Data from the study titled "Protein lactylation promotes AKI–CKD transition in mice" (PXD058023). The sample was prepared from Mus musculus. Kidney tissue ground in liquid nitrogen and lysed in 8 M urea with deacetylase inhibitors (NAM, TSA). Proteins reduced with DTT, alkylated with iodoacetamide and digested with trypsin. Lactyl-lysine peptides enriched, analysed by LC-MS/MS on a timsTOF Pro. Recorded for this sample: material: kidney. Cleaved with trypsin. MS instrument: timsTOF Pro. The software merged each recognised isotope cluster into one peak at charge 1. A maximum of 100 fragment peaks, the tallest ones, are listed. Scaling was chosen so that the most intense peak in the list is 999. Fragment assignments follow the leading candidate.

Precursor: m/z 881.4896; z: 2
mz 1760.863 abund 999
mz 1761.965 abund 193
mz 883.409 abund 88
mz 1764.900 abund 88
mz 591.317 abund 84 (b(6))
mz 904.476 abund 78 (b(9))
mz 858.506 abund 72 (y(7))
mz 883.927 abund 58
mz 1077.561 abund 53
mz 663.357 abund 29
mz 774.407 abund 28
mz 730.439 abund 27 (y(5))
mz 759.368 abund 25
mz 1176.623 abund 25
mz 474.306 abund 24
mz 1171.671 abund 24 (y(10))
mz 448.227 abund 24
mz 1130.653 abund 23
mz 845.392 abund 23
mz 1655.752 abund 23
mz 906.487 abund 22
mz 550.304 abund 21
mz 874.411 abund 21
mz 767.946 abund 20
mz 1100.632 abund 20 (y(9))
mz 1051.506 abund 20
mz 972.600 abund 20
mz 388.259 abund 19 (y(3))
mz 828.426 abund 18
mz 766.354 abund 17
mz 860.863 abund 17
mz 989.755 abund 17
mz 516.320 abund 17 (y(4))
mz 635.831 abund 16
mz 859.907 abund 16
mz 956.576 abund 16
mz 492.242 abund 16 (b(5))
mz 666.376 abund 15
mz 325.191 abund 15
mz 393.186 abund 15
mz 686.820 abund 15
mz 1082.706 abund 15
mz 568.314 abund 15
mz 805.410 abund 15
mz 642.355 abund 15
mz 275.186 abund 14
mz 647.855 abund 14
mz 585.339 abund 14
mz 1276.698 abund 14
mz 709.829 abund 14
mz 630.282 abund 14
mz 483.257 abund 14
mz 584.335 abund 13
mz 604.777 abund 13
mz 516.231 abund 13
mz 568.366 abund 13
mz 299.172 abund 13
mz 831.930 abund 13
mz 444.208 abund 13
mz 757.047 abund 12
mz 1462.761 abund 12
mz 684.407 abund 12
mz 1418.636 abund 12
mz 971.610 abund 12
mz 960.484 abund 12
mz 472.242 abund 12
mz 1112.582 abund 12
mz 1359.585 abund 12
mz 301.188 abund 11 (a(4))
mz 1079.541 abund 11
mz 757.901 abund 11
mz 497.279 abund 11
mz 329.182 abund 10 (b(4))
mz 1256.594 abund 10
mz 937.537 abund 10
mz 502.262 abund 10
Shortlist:
#1 TGAVYVAEIGAK(+86.04)QIQK 0.30
#2 TGAVYVAEIGAKQIQK(+86.04) 0.10
#3 none of these 0.60
Positional isomers that this scan does not fully resolve.
Neutral mass: 1760.965 Da